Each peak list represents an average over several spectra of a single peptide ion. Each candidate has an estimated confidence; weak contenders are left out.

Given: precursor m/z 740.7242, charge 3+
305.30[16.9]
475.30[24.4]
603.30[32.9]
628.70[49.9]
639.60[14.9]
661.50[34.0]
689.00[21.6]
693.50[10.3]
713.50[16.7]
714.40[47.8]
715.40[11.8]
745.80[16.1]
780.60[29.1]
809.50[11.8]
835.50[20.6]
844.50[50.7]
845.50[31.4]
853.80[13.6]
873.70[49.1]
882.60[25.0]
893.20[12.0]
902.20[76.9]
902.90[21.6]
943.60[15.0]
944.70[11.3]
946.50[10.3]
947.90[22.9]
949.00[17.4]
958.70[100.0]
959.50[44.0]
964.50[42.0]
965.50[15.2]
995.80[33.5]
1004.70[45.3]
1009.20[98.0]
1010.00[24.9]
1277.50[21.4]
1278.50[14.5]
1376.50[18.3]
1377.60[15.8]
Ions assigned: y3 at 305.30 | y5 at 475.30 | y6 at 603.30 | y8 at 844.50 | y9 at 943.60 | y12 2+ at 628.70 | y13 2+ at 693.50 | y15 2+ at 780.60 | y16 2+ at 853.80 | y17 2+ at 882.60 | y18 2+ at 947.90 | y19 2+ at 1004.70 | b6 at 661.50 | b8 at 835.50 | b9 at 964.50 | b12 at 1277.50 | b12 2+ at 639.60 | b13 at 1376.50 | b13 2+ at 689.00 | b14 2+ at 745.80 | b15 2+ at 809.50 | b16 2+ at 873.70 | b17 2+ at 902.20 | b18 2+ at 958.70 | b19 2+ at 1009.20 | y7-H2O at 713.50 | y7-NH3 at 714.40 | b9-H2O at 946.50 | b17-H2O 2+ at 893.20 | y7-NH3 isotope at 715.40 | y8 isotope at 845.50 | y9 isotope at 944.70 | b9 isotope at 965.50 | b12 isotope at 1278.50 | b13 isotope at 1377.60
ID: IVLMGFSSEPSEVIQQGITGK
Match confidence: 99%
PTMs: none
Calculated mass: 2219.1508 Da
Bonds covered: 15 of 20
From protein: Starvation-sensing protein RspB (rspB, P38105)
Organism: Escherichia coli
Order taken from the database: I1-V2, P10-E12, G20-K21

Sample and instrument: The specimen is from Escherichia coli. Fragmentation was done with CID. The fragment scans are low resolution (about ±0.5 m/z).